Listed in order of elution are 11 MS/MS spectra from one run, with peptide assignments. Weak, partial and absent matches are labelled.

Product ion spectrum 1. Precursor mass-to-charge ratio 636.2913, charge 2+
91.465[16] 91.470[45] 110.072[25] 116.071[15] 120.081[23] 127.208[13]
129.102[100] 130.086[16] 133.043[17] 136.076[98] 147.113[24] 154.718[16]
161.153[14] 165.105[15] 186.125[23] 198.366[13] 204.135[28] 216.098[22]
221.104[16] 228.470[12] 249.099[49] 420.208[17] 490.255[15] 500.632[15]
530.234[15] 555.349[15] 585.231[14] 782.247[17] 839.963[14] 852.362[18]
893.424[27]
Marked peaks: 147.113 y1; 204.135 y2; 420.208 y4; 893.424 y8; 216.098 b3; 129.102 y1-18; 130.086 y1-17; 186.125 y2-18; 136.076 imm Y
Sequence: SGAYEKTDTDGK (0.90)
Backbone bonds with an ion: 5 of 11
Termini: one end was not made by the enzyme

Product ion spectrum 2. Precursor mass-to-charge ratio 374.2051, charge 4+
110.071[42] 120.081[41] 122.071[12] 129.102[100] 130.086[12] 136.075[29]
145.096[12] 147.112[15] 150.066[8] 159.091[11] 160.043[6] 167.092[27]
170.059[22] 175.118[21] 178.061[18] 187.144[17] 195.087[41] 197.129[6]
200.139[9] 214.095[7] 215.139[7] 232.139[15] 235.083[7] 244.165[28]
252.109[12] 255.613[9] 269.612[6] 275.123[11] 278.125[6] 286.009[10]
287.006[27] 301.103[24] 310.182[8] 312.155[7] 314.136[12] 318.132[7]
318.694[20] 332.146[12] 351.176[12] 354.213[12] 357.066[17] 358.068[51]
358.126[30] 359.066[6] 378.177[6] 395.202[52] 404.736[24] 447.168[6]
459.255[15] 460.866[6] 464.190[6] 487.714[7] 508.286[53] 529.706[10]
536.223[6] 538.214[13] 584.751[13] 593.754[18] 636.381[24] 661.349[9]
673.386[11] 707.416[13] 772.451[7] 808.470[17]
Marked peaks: 175.118 y1; 232.139 y2; 395.202 y3; 508.286 y4; 636.381 y5; 318.694 y5^2; 707.416 y6; 354.213 y6^2; 808.470 y7; 404.736 y7^2; 318.132 b2; 378.177 y3-17; 310.182 y5-17^2; 278.125 b5-18^2; 110.071 imm H; 136.075 imm Y
Sequence: (carb)-HHGPTITAKLYGR (0.30)

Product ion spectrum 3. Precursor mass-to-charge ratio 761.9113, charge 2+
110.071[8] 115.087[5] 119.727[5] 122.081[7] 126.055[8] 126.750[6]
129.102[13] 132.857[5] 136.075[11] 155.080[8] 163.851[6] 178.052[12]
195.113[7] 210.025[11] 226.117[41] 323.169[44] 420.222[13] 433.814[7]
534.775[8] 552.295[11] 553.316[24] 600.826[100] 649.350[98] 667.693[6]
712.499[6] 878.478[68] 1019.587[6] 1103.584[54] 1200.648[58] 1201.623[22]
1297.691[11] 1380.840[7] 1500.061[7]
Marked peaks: 553.316 y4; 878.478 y7; 1103.584 y9; 552.295 y9^2; 1200.648 y10; 600.826 y10^2; 1297.691 y11; 649.350 y11^2; 155.080 b2; 226.117 b3; 323.169 b4; 420.222 b5; 195.113 int PP; 110.071 imm H
Sequence: PGAPPPQPLDLQHR (0.90)
Backbone bonds with an ion: 6 of 13

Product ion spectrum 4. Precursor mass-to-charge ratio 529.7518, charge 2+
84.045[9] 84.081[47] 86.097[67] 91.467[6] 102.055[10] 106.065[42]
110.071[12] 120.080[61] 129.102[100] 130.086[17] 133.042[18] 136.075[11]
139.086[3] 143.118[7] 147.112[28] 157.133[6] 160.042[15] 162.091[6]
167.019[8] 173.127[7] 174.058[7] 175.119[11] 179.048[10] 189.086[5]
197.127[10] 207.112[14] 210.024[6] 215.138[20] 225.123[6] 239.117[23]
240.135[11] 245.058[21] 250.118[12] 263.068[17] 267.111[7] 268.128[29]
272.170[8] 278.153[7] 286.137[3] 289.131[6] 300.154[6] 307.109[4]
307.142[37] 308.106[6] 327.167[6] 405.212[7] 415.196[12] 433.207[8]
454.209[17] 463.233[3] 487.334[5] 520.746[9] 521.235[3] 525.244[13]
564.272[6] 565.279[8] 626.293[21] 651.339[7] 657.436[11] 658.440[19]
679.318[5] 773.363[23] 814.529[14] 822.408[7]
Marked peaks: 147.112 y1; 307.142 y2; 454.209 y3; 525.244 y4; 626.293 y5; 773.363 y6; 286.137 b2; 433.207 b3; 129.102 y1-18; 130.086 y1-17; 289.131 y2-18; 268.128 b2-18; 415.196 b3-18; 102.055 a1; 405.212 a3; 520.746 precursor-18^2; 521.235 precursor-17^2; 84.045 imm E-18; 84.081 imm K-17; 120.080 imm F; 133.042 imm C(cam)
Sequence: EK(fo)FTAFC(cam)K (0.50); (fo)-EKFTAFC(cam)K (0.35)

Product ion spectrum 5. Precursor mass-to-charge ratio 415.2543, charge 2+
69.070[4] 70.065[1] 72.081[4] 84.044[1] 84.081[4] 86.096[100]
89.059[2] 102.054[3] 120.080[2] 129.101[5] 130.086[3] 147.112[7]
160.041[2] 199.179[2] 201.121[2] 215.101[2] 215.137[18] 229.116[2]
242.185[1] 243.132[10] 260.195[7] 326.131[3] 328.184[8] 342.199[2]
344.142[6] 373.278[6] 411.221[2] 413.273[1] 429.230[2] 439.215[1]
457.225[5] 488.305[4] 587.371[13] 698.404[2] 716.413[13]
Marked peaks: 147.112 y1; 260.195 y2; 373.278 y3; 488.305 y4; 587.371 y5; 716.413 y6; 243.132 b2; 342.199 b3; 457.225 b4; 129.101 y1-18; 130.086 y1-17; 242.185 y2-18; 698.404 y6-18; 439.215 b4-18; 215.137 a2; 429.230 a4; 201.121 int EV-28; 215.101 int VD; 229.116 int EV; 326.131 int EVD-18; 328.184 int VDL; 344.142 int EVD; 72.081 imm V; 84.044 imm E-18; 84.081 imm K-17; 86.096 imm L/I; 102.054 imm E
Sequence: IEVDLLK (0.99)
Backbone bonds with an ion: 6 of 6
Termini: one end was not made by the enzyme

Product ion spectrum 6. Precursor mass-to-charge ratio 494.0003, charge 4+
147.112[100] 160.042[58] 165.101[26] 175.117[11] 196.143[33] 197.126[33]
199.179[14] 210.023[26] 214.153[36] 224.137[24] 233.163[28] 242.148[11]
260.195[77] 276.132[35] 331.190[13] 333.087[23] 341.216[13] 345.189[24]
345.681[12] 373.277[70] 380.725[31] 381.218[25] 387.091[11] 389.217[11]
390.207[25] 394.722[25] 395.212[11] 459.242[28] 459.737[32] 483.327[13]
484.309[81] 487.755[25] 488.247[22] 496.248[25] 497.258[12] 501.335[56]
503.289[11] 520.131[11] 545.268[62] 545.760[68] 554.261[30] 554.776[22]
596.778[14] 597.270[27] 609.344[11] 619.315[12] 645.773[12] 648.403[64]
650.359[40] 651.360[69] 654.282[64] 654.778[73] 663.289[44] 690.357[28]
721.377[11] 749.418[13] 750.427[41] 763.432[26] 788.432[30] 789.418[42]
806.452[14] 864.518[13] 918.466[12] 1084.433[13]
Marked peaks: 147.112 y1; 260.195 y2; 373.277 y3; 501.335 y4; 648.403 y5; 763.432 y6; 242.148 b2; 806.452 b7; 663.289 b12^2; 483.327 y4-18; 484.309 y4-17; 224.137 b2-18; 619.315 b5-17; 690.357 b6-17; 345.189 b6-18^2; 345.681 b6-17^2; 788.432 b7-18; 789.418 b7-17; 394.722 b7-18^2; 395.212 b7-17^2; 918.466 b8-17; 459.242 b8-18^2; 459.737 b8-17^2; 487.755 b9-18^2; 488.247 b9-17^2; 545.268 b10-18^2; 545.760 b10-17^2; 654.282 b12-18^2; 654.778 b12-17^2; 214.153 a2; 276.132 int FQ; 389.217 int FQL
Sequence: QLKEHAVEGDCDFQLLK (0.99)
Backbone bonds with an ion: 8 of 16

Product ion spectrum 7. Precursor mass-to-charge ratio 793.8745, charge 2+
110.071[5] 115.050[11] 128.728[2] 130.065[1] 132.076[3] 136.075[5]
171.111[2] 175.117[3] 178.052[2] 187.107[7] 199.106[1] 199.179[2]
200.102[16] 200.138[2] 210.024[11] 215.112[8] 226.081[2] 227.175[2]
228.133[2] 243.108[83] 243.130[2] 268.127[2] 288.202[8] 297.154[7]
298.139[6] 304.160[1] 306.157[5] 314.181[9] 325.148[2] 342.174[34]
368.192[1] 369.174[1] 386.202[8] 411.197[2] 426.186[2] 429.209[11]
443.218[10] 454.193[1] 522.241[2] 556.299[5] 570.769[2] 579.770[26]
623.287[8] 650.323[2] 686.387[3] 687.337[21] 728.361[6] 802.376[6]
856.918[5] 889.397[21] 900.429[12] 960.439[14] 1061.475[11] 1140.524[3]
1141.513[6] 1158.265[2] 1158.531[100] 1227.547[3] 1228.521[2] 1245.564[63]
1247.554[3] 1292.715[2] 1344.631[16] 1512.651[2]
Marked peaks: 175.117 y1; 306.157 y2; 443.218 y3; 556.299 y4; 687.337 y5; 802.376 y6; 889.397 y7; 960.439 y8; 1061.475 y9; 1158.531 y10; 579.770 y10^2; 1245.564 y11; 623.287 y11^2; 1344.631 y12; 115.050 b1; 243.108 b2; 342.174 b3; 429.209 b4; 426.186 y3-17; 522.241 y9-18^2; 1140.524 y10-18; 1141.513 y10-17; 570.769 y10-18^2; 1227.547 y11-18; 1228.521 y11-17; 226.081 b2-17; 325.148 b3-17; 411.197 b4-18; 215.112 a2; 314.181 a3; 171.111 int PT-28; 187.107 int VS; 199.106 int PT; 200.138 int QV-28; 228.133 int QV; 110.071 imm H
Sequence: (carb)-AQVSPTASDMLHMR (0.85)
Backbone bonds with an ion: 13 of 13

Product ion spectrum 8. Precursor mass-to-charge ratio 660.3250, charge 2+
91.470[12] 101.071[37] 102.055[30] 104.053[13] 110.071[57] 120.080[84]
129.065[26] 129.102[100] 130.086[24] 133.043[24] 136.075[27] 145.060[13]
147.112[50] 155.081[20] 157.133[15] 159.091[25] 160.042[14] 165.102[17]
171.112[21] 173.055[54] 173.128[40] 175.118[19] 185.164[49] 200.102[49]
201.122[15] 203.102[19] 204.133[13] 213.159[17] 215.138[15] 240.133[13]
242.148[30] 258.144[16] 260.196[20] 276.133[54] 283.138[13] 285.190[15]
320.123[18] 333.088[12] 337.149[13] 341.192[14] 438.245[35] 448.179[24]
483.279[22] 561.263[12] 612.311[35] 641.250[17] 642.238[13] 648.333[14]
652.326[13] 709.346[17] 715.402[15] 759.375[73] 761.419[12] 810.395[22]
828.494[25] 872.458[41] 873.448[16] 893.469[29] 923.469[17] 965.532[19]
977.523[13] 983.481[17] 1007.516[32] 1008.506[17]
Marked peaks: 147.112 y1; 204.133 y2; 341.192 y3; 438.245 y4; 612.311 y6; 759.375 y7; 872.458 y8; 173.055 b1; 320.123 b2; 448.179 b3; 561.263 b4; 129.102 y1-18; 130.086 y1-17; 983.481 y9-17; 145.060 a1; 101.071 imm Q; 102.055 imm E; 110.071 imm H; 120.080 imm F
Sequence: (carb)-EFQLFSSPHGK (0.90)
Backbone bonds with an ion: 9 of 10

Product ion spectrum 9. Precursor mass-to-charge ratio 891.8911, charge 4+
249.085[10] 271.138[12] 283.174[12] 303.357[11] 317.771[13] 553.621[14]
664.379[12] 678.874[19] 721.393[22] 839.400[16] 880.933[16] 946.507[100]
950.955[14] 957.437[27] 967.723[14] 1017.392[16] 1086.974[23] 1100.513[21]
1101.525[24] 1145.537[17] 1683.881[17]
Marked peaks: 664.379 y5; 721.393 y6; 946.507 y8; 1086.974 y18^2
Sequence: TSSYLC(cam)QYQC(cam)VNEP(ox)GKFSC(cam)MC(cam)PQGYQVVR isolated at M+2 (0.50); TSSYLC(cam)QYQC(cam)VNEPGKFSC(cam)M(ox)C(cam)PQGYQVVR isolated at M+2 (0.10)

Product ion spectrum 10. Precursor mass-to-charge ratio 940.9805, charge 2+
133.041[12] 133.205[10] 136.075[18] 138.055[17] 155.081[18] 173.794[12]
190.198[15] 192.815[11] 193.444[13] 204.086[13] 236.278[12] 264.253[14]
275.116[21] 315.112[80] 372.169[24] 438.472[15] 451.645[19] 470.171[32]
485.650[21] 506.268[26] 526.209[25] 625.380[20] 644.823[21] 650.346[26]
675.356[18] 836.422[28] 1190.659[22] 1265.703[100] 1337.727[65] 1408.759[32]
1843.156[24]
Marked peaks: 650.346 y6; 836.422 y7; 155.081 b2; 315.112 b3
Sequence: GPC(cam)RAFIQ(deam)LWAFDAVK isolated at M+1 (0.25); GPC(cam)RAFIQLWAFDAVK isolated at M+2 (0.20)

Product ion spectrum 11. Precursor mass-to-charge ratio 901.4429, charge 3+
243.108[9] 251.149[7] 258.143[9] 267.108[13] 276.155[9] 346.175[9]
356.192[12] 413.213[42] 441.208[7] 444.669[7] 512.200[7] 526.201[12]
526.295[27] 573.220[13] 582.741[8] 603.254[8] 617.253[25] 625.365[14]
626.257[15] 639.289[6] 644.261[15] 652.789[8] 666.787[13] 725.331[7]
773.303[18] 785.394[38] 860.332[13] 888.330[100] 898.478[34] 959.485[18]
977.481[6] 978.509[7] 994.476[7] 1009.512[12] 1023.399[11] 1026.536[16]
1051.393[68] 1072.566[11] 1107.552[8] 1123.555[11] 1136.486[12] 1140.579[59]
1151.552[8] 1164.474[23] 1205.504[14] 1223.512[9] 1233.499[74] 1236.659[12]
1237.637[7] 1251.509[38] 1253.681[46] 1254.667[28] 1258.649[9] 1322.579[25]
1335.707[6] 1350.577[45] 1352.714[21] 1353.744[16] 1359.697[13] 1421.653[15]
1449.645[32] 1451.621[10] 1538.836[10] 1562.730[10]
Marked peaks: 276.155 y2; 413.213 y3; 526.295 y4; 625.365 y5; 785.394 y6; 898.478 y7; 1026.536 y8; 1140.579 y9; 1538.836 y13; 573.220 b4; 644.261 b5; 773.303 b6; 888.330 b7; 444.669 b7^2; 1051.393 b8; 526.201 b8^2; 1164.474 b9; 582.741 b9^2; 1251.509 b10; 626.257 b10^2; 1350.577 b11; 1449.645 b12; 725.331 b12^2; 1562.730 b13; 258.143 y2-18; 1009.512 y8-17; 1123.555 y9-17; 1335.707 y11-17; 1233.499 b10-18; 617.253 b10-18^2; 666.787 b11-18^2; 860.332 a7; 1023.399 a8; 1136.486 a9; 1223.512 a10; 1322.579 a11; 1421.653 a12; 243.108 int NQ; 251.149 int LH; 267.108 int HE; 356.192 int LNQ
Sequence: (fo)-RMPC(cam)AEDYLSVVLNQLC(cam)VLHEK (0.60)

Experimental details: Organism(s): Homo sapiens. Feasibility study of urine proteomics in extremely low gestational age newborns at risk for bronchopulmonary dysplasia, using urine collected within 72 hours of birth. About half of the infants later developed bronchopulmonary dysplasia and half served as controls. Conditions of this sample: material: urine; time: within 72 hours of birth; extract: MStern Blotting tryptic digest. Digestion was done with trypsin. The fragmentation method was HCD, and the measurements were made on Q Exactive.